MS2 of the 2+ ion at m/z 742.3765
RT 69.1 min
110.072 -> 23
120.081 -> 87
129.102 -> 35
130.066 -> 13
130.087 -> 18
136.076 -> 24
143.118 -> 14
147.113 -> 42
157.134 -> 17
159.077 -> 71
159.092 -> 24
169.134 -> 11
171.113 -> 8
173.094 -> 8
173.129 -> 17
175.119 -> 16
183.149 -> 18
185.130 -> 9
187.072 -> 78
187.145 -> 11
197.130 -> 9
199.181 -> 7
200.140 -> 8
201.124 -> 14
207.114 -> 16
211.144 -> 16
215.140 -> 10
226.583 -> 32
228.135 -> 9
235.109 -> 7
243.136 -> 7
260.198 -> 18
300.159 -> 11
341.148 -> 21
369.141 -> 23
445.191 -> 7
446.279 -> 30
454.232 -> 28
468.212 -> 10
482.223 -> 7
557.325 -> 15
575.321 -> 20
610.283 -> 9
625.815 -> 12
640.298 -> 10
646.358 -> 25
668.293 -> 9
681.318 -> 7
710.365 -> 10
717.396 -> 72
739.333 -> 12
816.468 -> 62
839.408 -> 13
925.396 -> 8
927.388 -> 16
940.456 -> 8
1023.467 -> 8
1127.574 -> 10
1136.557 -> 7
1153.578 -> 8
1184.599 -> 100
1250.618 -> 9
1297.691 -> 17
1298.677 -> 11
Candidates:
* DALGN(-17.03)DVVAAEWLK	medium
Neutral mass: 1482.738 Da
Peak identities: 129.102 [y(1)-H2O+], 130.087 [y(1)-NH3+], 143.118 [int(LG-CO)], 147.113 [y(1)+], 157.134 [int(AL-CO)], 159.077 [a(2)+], 159.092 [immonium W], 171.113 [int(LG)], 185.130 [int(AL)], 187.072 [b(2)+], 260.198 [y(2)+], 300.159 [b(3)+], 369.141 [int(GN(-17.03)DV)], 446.279 [y(3)+], 575.321 [y(4)+], 640.298 [a(7)+], 646.358 [y(5)+], 668.293 [b(7)+], 717.396 [y(6)+], 816.468 [y(7)+], 1127.574 [y(10)+], 1184.599 [y(11)+], 1297.691 [y(12)+]

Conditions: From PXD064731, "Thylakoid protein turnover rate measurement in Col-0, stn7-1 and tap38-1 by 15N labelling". The sample was prepared from Arabidopsis thaliana. Sample conditions: strain: Col-0; genotype: wild type; treatment: 15N metabolic labelling. Proteolytic enzyme: trypsin. For these measurements the instrument was Orbitrap Exploris 240 and fragmentation was done by HCD.